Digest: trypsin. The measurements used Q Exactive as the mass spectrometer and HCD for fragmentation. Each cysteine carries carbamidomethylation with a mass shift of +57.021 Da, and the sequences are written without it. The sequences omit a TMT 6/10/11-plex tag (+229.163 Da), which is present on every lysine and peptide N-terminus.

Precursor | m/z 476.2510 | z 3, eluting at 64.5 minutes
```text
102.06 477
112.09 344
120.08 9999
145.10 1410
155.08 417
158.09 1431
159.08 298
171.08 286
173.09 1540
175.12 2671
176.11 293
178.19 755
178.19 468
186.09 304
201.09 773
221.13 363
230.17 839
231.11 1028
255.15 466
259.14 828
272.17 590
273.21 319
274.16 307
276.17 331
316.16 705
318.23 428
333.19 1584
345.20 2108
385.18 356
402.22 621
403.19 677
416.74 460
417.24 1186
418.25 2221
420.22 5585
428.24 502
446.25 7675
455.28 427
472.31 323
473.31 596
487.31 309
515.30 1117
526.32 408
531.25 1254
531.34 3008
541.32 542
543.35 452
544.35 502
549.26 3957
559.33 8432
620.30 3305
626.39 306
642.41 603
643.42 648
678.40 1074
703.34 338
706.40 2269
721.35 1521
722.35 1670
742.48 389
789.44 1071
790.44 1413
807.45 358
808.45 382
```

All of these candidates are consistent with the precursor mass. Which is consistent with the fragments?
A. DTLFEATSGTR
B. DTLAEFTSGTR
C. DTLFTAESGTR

The answer is C.

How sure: secure
Ions assigned:
imm E 102.06
imm R-NH3 112.09
imm F 120.08
TA-CO internal 145.10
TA-H2O internal 155.08
y1-NH3 158.09
GT internal 159.08
TA internal 173.09
y1 175.12
AE internal 201.09
tag ion 230.17
y2-NH3 259.14
y2 276.17
y3-NH3 316.16
y3 333.19
b1 345.20
y4-NH3 403.19
a2 418.25
y4 420.22
b2-H2O 428.24
b2 446.25
y5-H2O 531.25
a3 531.34
b3-H2O 541.32
y5 549.26
b3 559.33
y6 620.30
a4 678.40
y7-H2O 703.34
b4 706.40
y7 721.35
b5-H2O 789.44
b5 807.45